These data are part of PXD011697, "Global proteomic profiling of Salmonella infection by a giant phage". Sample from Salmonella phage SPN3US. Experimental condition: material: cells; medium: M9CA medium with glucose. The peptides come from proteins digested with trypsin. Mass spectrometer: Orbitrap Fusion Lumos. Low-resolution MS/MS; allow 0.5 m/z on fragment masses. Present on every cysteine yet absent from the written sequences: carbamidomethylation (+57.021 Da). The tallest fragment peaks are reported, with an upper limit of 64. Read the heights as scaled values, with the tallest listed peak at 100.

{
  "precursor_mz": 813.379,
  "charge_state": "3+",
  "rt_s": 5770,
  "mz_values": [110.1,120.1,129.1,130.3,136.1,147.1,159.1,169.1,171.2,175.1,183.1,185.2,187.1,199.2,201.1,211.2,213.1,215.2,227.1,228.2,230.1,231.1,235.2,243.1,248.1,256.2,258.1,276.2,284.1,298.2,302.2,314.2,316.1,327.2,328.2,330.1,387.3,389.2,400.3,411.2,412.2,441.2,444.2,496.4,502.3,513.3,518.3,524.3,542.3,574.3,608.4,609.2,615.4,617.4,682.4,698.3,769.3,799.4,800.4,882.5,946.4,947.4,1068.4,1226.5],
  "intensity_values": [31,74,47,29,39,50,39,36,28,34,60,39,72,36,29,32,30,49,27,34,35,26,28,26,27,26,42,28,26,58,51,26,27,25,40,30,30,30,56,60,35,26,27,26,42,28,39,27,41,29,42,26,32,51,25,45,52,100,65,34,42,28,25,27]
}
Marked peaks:
y1: 147.1
y2: 276.2
y3: 389.2
y4: 502.3
y5^2+: 316.1
y7: 799.4
y7^2+: 400.3
y8: 946.4
b2: 248.1
b7^2+: 444.2
b10^2+: 617.4
y1-18: 129.1
H immonium: 110.1
F immonium: 120.1
y7 isotope: 800.4
y8 isotope: 947.4
Rank 1: CSM[+15.9949]IEHIMQSMQFPAELIEK
Estimated confidence: 0.50
Could also be: CSMIEHIM[+15.9949]QSMQFPAELIEK [0.30]; CSMIEHIMQSM[+15.9949]QFPAELIEK [0.20]
Measured neutral mass: 2437.115 Da